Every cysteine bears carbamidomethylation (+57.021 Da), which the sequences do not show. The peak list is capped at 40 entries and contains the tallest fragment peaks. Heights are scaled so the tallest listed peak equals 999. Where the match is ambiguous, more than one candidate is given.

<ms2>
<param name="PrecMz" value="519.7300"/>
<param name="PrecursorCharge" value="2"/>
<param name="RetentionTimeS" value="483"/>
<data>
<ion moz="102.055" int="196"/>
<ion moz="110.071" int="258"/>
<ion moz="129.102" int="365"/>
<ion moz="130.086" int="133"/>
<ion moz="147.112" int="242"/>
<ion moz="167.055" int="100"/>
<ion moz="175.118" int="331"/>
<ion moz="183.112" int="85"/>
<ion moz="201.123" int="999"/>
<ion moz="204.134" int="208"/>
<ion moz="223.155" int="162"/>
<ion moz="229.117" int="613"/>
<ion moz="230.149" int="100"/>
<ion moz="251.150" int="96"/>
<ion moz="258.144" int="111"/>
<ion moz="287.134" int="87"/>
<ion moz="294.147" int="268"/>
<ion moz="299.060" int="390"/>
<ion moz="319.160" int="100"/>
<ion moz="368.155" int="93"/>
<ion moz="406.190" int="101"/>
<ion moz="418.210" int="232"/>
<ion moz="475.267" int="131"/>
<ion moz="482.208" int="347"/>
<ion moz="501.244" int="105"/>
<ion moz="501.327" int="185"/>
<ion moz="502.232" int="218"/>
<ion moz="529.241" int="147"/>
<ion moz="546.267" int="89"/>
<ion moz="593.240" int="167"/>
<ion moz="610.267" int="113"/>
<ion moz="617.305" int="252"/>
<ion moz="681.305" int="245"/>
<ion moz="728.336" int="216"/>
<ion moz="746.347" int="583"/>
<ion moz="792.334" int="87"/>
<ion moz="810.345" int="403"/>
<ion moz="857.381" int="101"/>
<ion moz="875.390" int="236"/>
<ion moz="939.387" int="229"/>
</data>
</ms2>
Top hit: VEEAQGMM[Oxidation]K 0.95; else VEEAQGM[Oxidation]MK 0.05
Mass error: -6.5 ppm
Intensity explained: 65%
Source protein: Luc7-like protein 3 (LUC7L3, O95232)
Protein positions: 152-160
Protein's organism: Homo sapiens
Measured neutral mass: 1037.445 Da
Fragment ions for the leading candidate: a2 = 201.123; b2 = 229.117; y7-CH4SO = 746.347; y7 = 810.345; y1-H2O = 129.102; y4 = 482.208; y2 = 294.147; y6-CH4SO = 617.305; y6 = 681.305; y1 = 147.112; y8-CH4SO = 875.390; y4-CH4SO = 418.210; y8 = 939.387; Imm-E = 102.055; y5-NH3 = 593.240; y1-NH3 = 130.086; y5 = 610.267; y2-CH4SO = 230.149; y5-CH4SO = 546.267; y7-H2O = 792.334

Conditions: Organism: Homo sapiens. Sample details: strain: HEK293; material: cells; extract: total proteome; method: SILAC labelling; fraction: 09. Digestion of the proteins employed trypsin. Note that fragmentation was by HCD.